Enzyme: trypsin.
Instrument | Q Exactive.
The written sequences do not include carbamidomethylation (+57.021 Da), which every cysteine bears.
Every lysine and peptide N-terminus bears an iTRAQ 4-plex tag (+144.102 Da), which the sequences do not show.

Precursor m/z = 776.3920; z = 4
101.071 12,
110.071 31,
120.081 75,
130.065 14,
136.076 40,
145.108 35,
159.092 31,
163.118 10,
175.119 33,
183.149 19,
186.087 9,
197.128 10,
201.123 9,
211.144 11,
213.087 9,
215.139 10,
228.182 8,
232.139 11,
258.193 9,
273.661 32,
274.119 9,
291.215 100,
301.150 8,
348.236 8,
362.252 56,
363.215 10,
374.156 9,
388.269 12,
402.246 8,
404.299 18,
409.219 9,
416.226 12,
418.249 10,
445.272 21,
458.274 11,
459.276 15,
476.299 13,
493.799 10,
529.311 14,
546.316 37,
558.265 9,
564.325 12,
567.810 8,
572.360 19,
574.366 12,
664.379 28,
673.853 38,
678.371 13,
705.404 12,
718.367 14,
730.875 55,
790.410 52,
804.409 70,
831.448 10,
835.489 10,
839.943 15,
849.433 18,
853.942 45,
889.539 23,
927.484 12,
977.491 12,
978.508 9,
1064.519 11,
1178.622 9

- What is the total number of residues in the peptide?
  Residue count: 26.

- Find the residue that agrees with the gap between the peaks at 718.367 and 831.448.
  The spacing comes out at 113.081. That corresponds to leucine or isoleucine (L/I), residue mass 113.084.

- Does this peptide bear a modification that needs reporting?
  Yes. To be listed: oxidation on W24.

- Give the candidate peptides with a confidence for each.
  - SGPFGQIFRPDNFVFGQSGAGNNW[Oxidation]AK (0.90)

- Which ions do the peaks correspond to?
  291.215 -> y(1)+ | 362.252 -> y(2)+ | 564.325 -> y(3)+ | 678.371 -> y(4)+ | 849.433 -> y(6)+ | 977.491 -> y(8)+ | 1064.519 -> y(9)+ | 232.139 -> b(1)+ | 718.367 -> b(6)+ | 831.448 -> b(7)+ | 978.508 -> b(8)+ | 567.810 -> b(9)++ | 673.853 -> b(11)++ | 730.875 -> b(12)++ | 804.409 -> b(13)++ | 853.942 -> b(14)++ | 927.484 -> b(15)++ | 546.316 -> y(3)-H2O+ | 186.087 -> internal GQ | 213.087 -> internal PD | 274.119 -> internal W[Oxidation]A | 101.071 -> immonium Q | 120.081 -> immonium F | 159.092 -> immonium W | 145.108 -> whole tag

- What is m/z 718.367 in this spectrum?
  The annotation at m/z 718.367 is b(6)+, which stands for the first 6 residues (SGPFGQ), charge 1+.

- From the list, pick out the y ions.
  y1, y2, y3, y4, y6, y8 and y9.

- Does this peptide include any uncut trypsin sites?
  Missed cleavages: none.

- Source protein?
  Tubulin beta-4A chain (Tubb4a, Q9D6F9), residues 78 to 103 (other genes whose proteins hold it: 4).